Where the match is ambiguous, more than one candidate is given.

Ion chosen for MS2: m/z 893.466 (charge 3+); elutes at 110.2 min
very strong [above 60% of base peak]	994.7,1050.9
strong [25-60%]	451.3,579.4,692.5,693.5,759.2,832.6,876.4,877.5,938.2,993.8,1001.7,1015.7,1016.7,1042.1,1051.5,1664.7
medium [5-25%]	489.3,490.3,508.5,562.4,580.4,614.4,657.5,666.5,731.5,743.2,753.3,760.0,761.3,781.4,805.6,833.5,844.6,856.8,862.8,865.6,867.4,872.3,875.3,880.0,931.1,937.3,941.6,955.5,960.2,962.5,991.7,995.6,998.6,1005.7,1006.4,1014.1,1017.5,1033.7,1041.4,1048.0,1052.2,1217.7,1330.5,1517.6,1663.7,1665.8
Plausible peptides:
1) [+304.2071]-DM[+15.9949]WPDDSYWFPLLLQK[+304.2071], probability 90%
Formula: C115[13C]14H186N22[15N]4O33S; Explained intensity: 37%; Source protein: Oxidized purine nucleoside triphosphate hydrolase (NUDT1, P36639)
Assigned peaks: y1 = 451.3; y6++ = 508.5; y2-NH3 = 562.4; y2 = 579.4; y2 M+1 = 580.4; y3 = 692.5; y3 M+1 = 693.5; b3 = 753.3; b9++ = 759.2; y4 = 805.6; b10++ = 832.6; b13++ = 993.8; y6-NH3 = 998.6; y6 = 1015.7; y6 M+1 = 1016.7; b14++ = 1050.9; b8 = 1330.5; b10 = 1663.7

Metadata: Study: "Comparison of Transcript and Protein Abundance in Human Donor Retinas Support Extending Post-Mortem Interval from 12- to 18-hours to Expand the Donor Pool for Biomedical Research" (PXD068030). The material is from Homo sapiens. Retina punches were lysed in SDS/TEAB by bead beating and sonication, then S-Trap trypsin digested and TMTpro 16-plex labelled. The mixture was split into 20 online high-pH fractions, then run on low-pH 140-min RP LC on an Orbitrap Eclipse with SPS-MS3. Conditions of this sample: material: retina (macular punch inferior to fovea); mixed in multiplex: post-mortem interval 12 h and 18 h, 7 donors; fraction: high pH fraction 32% acetonitrile. The peptides result from digestion with trypsin. Note that the data were acquired on Orbitrap Eclipse with CID fragmentation. Low-resolution MS/MS; allow 0.5 m/z on fragment masses.